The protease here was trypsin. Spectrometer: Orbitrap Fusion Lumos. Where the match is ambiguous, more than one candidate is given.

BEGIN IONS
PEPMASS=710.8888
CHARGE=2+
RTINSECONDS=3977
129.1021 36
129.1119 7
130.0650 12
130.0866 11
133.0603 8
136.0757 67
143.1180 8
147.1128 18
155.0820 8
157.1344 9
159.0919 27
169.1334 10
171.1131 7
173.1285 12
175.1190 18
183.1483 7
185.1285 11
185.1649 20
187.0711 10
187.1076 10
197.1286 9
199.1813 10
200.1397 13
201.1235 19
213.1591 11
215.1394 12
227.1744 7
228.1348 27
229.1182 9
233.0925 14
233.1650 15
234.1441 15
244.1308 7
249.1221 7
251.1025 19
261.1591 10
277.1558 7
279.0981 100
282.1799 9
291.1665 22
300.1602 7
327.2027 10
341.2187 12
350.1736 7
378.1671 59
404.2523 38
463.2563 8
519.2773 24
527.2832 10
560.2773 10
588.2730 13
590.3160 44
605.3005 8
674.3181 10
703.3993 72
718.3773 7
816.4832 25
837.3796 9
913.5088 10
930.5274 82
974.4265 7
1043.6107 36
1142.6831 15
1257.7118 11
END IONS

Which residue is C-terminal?
K (lysine).

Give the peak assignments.
147.1128 = y1 +K, 234.1441 = y2 +S, 291.1665 = y3 +G, 404.2523 = y4 +L, 519.2773 = y5 +D, 590.3160 = y6 +A, 703.3993 = y7 +I, 816.4832 = y8 +I, 930.5274 = y9 +N, 1043.6107 = y10 +I, 1142.6831 = y11 +V, 1257.7118 = y12 +D, 279.0981 = b2 +YD, 378.1671 = b3 +V, 718.3773 = b6 +INI, 129.1021 = y1-H2O, 130.0866 = y1-NH3, 913.5088 = y9-NH3, 588.2730 = b5-NH3, 251.1025 = a2, 350.1736 = a3, 143.1180 = int(LG-CO), 157.1344 = int(IA-CO), 171.1131 = int(LG), 185.1285 = int(IA), 185.1649 = int(VI-CO), 187.0711 = int(AD), 199.1813 = int(II-CO), 200.1397 = int(IN-CO), 201.1235 = int(DL-CO), 213.1591 = int(VI), 227.1744 = int(II), 228.1348 = int(IN), 229.1182 = int(DL), 327.2027 = int(VIN), 341.2187 = int(INI), 136.0757 = Imm-Y

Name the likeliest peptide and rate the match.
YDVINIIADLGSK
Match confidence: 0.99
Runners-up: -

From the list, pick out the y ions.
y1, y2, y3, y4, y5, y6, y7, y8, y9, y10, y11 and y12.

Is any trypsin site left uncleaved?
No missed cleavages.